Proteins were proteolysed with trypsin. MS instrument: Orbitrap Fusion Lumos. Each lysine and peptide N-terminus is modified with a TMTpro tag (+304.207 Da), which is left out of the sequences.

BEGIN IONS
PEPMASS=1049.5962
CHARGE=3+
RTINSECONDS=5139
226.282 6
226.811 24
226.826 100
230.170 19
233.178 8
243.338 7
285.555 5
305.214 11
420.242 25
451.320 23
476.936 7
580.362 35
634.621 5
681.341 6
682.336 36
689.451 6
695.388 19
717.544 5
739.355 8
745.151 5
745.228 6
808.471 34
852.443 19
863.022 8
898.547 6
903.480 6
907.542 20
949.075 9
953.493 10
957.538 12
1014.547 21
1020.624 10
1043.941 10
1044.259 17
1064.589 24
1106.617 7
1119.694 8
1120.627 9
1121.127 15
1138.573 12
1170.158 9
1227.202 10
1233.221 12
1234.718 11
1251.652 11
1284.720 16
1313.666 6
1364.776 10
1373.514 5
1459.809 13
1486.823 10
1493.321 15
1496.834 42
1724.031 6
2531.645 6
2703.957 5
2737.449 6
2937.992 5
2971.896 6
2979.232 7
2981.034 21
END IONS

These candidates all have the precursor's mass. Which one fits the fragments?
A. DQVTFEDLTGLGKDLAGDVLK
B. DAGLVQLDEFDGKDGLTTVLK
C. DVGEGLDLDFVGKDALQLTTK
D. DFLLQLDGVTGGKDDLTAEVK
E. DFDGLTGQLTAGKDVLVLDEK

Best fit: E
In terms of matched b and y ions, the counts are 4 for A, 2 for B, 2 for C, 2 for D and 20 for E.

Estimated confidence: 99%
Identified fragments: 305.214 (cleaved tag); 420.242 (b1); 451.320 (y1); 580.362 (y2); 682.336 (b3); 695.388 (y3); 739.355 (b4); 808.471 (y4); 852.443 (b5); 907.542 (y5); 953.493 (b6); 1014.547 (b14 2+); 1020.624 (y6); 1119.694 (y7); 1120.627 (b16 2+); 1121.127 (b16 2+ 13C); 1138.573 (b8); 1170.158 (b17 2+); 1233.221 (y18 2+); 1234.718 (y8); 1251.652 (b9); 1724.031 (y10)